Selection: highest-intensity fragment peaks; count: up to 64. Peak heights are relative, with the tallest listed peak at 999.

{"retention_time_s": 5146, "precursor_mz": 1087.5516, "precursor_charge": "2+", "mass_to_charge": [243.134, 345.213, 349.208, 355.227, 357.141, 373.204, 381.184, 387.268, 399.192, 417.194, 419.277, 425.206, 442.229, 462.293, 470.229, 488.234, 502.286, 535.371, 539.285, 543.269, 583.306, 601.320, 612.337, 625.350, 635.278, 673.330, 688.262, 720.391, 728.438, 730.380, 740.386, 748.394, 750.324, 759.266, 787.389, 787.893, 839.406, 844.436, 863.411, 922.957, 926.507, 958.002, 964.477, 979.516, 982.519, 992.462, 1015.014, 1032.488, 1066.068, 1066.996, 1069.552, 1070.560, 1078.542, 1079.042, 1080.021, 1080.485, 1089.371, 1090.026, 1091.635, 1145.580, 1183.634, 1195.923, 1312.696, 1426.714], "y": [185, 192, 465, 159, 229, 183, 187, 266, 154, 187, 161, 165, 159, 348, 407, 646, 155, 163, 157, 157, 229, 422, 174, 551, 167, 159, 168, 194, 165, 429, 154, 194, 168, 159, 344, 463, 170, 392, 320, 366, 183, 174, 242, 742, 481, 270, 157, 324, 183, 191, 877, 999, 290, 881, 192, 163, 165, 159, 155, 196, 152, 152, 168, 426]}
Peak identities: 1070.560 (y10 13C), 1079.042 (precursor-NH3 2+), 1069.552 (y10), 979.516 (y18 2+), 488.234 (b5), 625.350 (y5), 982.519 (y9), 349.208 (y3), 787.893 (y14 2+ 13C), 730.380 (b7-H2O), 1426.714 (y13), 601.320 (b6), 470.229 (b5-H2O), 922.957 (y17 2+), 462.293 (y4), 787.389 (y14 2+), 863.411 (b8), 1078.542 (precursor-H2O 2+), 992.462 (b9), 583.306 (b6-H2O), 720.391 (a7), 748.394 (b7), 417.194 (b4), 243.134 (int(EL)), 399.192 (b4-H2O), 740.386 (y6)
Matches:
1) TDISALFDELSGGKDYITTK, 99%
Mods: none
Elemental formula: C96H152N22O35
Calculated mass: 2173.0790 Da
Precursor error: +4.4 ppm
Explained intensity: 61%
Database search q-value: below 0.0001

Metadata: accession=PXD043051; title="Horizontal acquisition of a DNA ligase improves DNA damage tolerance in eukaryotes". Organism of origin: Adineta vaga. Conditions of this sample: material: whole animal soluble protein extract. Digestion protease: trypsin. Acquisition instrument: timsTOF Pro.